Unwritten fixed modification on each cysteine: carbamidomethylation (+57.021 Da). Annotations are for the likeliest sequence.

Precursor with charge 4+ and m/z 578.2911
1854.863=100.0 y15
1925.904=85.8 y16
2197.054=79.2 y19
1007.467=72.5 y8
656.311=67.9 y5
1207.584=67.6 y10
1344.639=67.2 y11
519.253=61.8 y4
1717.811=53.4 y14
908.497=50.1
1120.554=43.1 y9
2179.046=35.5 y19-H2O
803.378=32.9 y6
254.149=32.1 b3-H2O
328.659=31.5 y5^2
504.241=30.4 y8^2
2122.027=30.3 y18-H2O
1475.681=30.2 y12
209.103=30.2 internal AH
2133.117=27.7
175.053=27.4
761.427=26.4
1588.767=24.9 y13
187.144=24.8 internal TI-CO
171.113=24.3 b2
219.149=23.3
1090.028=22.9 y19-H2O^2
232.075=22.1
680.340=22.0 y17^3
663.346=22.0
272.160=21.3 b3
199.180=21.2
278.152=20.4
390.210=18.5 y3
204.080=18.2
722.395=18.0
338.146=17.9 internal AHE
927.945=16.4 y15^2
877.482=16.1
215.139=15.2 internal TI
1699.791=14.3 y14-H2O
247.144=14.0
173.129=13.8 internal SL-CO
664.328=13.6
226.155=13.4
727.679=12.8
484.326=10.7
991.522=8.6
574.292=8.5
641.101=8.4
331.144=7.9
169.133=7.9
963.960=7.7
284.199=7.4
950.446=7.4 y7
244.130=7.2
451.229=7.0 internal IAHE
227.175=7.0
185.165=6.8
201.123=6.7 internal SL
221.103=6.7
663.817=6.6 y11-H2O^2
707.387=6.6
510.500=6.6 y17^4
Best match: LGTIAHEIMHSLGFFHEQSR
Estimated confidence: very strong
Modifications: none
Calculated mass: 2309.1375 Da
Precursor mass error: -1.0 ppm
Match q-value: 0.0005
Observed mass: 2309.135 Da

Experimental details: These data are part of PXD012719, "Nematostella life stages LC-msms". Species of origin: Nematostella vectensis. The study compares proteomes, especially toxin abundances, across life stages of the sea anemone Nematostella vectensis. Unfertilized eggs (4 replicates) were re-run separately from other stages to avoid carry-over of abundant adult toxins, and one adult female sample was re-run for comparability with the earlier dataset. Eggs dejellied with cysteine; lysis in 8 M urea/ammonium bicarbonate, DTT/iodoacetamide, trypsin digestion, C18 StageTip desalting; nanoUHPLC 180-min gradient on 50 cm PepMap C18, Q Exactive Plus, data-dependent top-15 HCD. The proteins had been digested by trypsin. Processing: isotope clusters collapsed and converted to charge 1; other peaks left as measured.